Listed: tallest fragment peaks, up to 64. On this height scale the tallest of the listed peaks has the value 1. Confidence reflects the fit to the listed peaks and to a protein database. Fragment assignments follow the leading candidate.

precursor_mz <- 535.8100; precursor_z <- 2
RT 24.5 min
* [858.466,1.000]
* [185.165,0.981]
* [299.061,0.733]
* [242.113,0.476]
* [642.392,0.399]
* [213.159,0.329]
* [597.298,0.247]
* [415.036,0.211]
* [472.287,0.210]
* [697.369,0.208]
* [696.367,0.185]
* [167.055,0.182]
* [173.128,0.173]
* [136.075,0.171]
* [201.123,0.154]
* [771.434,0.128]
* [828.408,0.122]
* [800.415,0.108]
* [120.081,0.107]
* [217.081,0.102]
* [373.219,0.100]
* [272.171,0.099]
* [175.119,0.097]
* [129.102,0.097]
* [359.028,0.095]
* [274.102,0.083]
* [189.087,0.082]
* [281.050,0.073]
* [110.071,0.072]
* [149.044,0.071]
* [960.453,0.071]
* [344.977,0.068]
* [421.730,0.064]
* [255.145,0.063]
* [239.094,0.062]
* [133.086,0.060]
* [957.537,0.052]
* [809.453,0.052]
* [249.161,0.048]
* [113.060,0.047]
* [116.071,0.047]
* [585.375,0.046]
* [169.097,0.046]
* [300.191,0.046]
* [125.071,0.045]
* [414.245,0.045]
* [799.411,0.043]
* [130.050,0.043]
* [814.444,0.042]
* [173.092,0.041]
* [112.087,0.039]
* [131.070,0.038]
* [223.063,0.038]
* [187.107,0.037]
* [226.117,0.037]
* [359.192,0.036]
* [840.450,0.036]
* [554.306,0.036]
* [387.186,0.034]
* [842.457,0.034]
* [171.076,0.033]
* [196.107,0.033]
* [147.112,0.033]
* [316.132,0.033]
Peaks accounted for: y1 at 175.119 | y2 at 272.171 | y3 at 373.219 | y4 at 472.287 | y5 at 585.375 | y6 at 642.392 | y7 at 771.434 | y8 at 858.466 | y9 at 957.537 | b2 at 213.159 | b3 at 300.191 | y2-NH3 at 255.145 | y8-H2O at 840.450 | a2 at 185.165 | int. VS-H2O at 169.097 | int. VT-CO at 173.128 | int. VS at 187.107 | int. SE-CO at 189.087 | int. VT at 201.123 | int. SE at 217.081 | int. SEG at 274.102 | int. SEGI at 387.186 | imm. R-NH3 at 112.087
Possible peptides:
  LVSEGIVTPR - 90%
PTMs: none | Elemental formula: C47H83N13O15 | Mass error: -7.2 ppm | Share of listed intensity explained: 50% | Bonds covered: 9 of 9 | Protein match: Low-density lipoprotein receptor-related protein 2 (LRP2, P98164) | Species: Homo sapiens | Neutral mass: 1069.605 Da

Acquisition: Species of origin: Homo sapiens. Experimental condition: material: urine; clinical group: healthy; extract: protein fraction (ultrafiltration retentate, digested); fraction: fraction 3-5; method: LC-MS/MS, Q Exactive. Ions fragmented via HCD.